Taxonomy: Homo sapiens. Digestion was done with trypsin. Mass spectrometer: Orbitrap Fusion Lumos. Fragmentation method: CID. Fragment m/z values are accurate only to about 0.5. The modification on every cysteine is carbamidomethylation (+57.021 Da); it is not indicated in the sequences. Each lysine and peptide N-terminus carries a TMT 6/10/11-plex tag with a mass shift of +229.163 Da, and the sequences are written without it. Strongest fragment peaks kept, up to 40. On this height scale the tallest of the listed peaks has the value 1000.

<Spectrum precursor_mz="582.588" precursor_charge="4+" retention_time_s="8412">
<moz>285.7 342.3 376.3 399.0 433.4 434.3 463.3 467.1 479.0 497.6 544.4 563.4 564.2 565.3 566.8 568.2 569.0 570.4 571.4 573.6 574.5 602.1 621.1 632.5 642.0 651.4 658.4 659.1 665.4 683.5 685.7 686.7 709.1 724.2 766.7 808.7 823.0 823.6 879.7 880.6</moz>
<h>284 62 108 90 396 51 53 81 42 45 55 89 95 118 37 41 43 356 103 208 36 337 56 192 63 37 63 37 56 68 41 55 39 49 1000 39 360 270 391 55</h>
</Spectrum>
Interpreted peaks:
- y3^2+, 285.7
- y4^2+, 342.3
- y1, 376.3
- y5^2+, 399.0
- y2, 433.4
- y2 iso1, 434.3
- b7^2+, 479.0
- b8^2+, 544.4
- y8^2+, 563.4
- y3, 570.4
- y3 iso1, 571.4
- b9^2+, 602.1
- y9^2+, 621.1
- b15^3+, 632.5
- b10^2+, 658.4
- y4-H2O, 665.4
- y4, 683.5
- y10^2+, 686.7
- b11^2+, 709.1
- b12^2+, 766.7
- b13^2+, 823.0
- b14^2+, 879.7
Proposed peptide: RPFGVAVMDITDIIHGK
Certainty: 99%
Modifications: only the fixed ones
Calculated mass: 2326.3237 Da
Cleavages seen: 10 of 16
Source protein: Dedicator of cytokinesis protein 5 (DOCK5, Q9H7D0)
Residues: 320-336
Species: Homo sapiens
Order not fixed by the main ion series: R1-V7